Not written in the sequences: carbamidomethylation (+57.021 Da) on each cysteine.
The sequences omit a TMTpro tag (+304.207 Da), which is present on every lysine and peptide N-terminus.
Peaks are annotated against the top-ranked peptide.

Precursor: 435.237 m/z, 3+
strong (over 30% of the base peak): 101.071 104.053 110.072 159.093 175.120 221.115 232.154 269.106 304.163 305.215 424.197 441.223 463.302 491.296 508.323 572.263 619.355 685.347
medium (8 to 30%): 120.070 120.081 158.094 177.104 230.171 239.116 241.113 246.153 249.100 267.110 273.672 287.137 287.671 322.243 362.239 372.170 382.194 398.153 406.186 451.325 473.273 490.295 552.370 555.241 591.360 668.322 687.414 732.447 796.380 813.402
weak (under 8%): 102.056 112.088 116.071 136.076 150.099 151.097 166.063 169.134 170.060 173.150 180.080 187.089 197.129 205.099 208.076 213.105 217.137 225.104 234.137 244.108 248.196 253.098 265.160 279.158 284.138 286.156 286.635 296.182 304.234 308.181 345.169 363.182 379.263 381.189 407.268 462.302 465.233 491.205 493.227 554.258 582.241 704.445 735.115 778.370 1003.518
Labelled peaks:
175.120 → y1 +R
304.163 → y2 +E
441.223 → y3 +H
221.115 → y3^2
572.263 → y4 +M
286.635 → y4^2
685.347 → y5 +L
813.402 → y6 +Q
491.296 → b1 +W
619.355 → b2 +Q
732.447 → b3 +L
158.094 → y1-NH3
286.156 → y2-H2O
287.137 → y2-NH3
424.197 → y3-NH3
554.258 → y4-H2O
555.241 → y4-NH3
668.322 → y5-NH3
796.380 → y6-NH3
463.302 → a1
591.360 → a2
704.445 → a3
239.116 → HE-CO internal
241.113 → MH-CO internal
249.100 → HE-H2O internal
267.110 → HE internal
269.106 → MH internal
382.194 → LMH internal
398.153 → MHE internal
101.071 → immonium Q
102.056 → immonium E
104.053 → immonium M
110.072 → immonium H
112.088 → immonium R-NH3
159.093 → immonium W
305.215 → cleaved tag
Proposed sequence: WQLMHER
Estimated probability: 0.99
Competing matches: none
Molecular formula: C52[13C]7H91N15[15N]2O14S
Calculated mass: 1302.6828 Da
Intensity explained: 68%
Source protein: VPS10 domain-containing receptor SorCS3 (Sorcs3, Q8VI51)
Taxon: Mus musculus
Residues the ladder does not order: none

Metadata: Biological source: Mus musculus. The sample: material: medial prefrontal cortex. Peptides were produced with trypsin as the protease. Which instrument? Orbitrap Fusion Lumos.